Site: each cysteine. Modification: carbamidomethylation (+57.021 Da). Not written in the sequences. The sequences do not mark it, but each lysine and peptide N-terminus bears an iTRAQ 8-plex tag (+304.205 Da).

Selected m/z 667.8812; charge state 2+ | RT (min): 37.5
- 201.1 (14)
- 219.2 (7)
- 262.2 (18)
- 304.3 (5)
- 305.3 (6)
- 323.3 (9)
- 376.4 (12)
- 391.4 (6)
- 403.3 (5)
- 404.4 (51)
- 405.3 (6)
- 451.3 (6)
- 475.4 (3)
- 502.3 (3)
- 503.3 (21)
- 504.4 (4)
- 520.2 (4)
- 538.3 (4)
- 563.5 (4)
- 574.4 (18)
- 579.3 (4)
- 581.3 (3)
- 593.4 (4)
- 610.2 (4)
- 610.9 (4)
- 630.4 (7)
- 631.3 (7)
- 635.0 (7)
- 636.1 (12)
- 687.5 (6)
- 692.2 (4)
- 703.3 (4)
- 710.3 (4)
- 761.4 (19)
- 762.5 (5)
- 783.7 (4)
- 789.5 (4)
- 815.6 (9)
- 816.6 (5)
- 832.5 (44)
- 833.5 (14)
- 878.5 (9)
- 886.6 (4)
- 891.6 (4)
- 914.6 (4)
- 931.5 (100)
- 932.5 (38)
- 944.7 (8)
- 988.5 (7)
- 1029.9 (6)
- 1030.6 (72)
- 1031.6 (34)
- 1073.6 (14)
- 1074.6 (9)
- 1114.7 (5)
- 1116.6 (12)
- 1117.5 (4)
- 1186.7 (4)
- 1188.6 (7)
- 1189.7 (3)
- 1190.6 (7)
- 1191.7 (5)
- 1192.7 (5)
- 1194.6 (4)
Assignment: VVALQEESR (prob. 99%)
Modifications: only the fixed ones; Theoretical neutral mass: 1333.7508 Da; Precursor error: -2.2 ppm; Explained intensity: 57%; Source protein: GRIP and coiled-coil domain-containing protein 2 (Gcc2, D3ZZL9); Residues: 1290-1298; Neutral mass: 1333.748 Da
Fragment matches:
262.2,y2
376.4,a1
391.4,y3
404.4,b1
405.3,b1 isotope
475.4,a2
502.3,y4-H2O
503.3,b2
504.4,b2 isotope
520.2,y4
574.4,b3
630.4,y5-H2O
687.5,b4
761.4,y6
762.5,y6 isotope
815.6,b5
816.6,b5 isotope
832.5,y7
833.5,y7 isotope
931.5,y8
932.5,y8 isotope
944.7,b6
1073.6,b7
1074.6,b7 isotope

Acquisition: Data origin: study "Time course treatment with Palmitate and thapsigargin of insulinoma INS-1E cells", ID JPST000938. The sample was sourced from Rattus rattus. The sample: material: INS-1E insulinoma cells; strain: INS-1E. The peptides result from digestion with trypsin. Recorded with CID fragmentation (instrument: LTQ Orbitrap Velos). Fragment m/z values are accurate only to about 0.5.